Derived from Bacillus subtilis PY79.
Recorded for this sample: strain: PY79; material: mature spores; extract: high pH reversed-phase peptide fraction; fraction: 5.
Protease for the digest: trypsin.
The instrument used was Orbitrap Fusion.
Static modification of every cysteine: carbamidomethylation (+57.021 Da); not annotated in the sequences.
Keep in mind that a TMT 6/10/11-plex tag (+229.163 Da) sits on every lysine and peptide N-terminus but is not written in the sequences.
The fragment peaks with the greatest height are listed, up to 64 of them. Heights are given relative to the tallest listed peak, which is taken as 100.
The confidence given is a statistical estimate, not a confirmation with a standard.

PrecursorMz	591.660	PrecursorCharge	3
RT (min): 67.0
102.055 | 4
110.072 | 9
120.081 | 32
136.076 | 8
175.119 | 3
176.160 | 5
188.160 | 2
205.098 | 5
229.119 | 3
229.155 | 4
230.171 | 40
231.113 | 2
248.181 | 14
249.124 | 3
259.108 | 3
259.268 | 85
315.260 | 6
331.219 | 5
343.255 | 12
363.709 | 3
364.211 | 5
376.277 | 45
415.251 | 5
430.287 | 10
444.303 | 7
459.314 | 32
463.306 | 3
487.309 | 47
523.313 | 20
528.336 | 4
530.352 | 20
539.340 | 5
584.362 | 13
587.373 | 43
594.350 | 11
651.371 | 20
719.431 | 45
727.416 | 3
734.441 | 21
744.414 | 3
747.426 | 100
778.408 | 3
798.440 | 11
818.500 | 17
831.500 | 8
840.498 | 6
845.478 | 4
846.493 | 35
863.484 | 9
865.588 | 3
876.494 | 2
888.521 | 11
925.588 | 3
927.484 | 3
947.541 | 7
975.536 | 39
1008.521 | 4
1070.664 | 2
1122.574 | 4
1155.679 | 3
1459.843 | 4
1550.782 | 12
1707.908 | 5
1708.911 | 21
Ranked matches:
1. LSGPYVEFGAM(ox)K 0.99
Mods: oxidation on M11 | Calculated mass: 1771.9584 Da | Matched intensity: 71% | Cleavages seen: 11 of 11 | Protein: Putative amidohydrolase YtcJ (ytcJ, O34355) | Protein positions: 271-282 | Order taken from the database: none
Fragment matches: 747.43 (b5) | 487.31 (b3) | 376.28 (y1) | 719.43 (a5) | 587.37 (y4-CH4SO) | 230.17 (tag ion) | 975.54 (b7) | 846.49 (b6) | 459.31 (a3) | 120.08 (imm F) | 734.44 (y5-CH4SO) | 651.37 (y4) | 523.31 (y2) | 530.35 (y3-CH4SO) | 818.50 (a6) | 584.36 (b4) | 343.26 (b1) | 594.35 (y3) | 798.44 (y5) | 430.29 (b2) | 863.48 (y6-CH4SO) | 136.08 (imm Y) | 947.54 (a7) | 315.26 (a1) | 205.10 (internal FG) | 102.06 (imm E) | 229.12 (internal VE) | 927.48 (y6)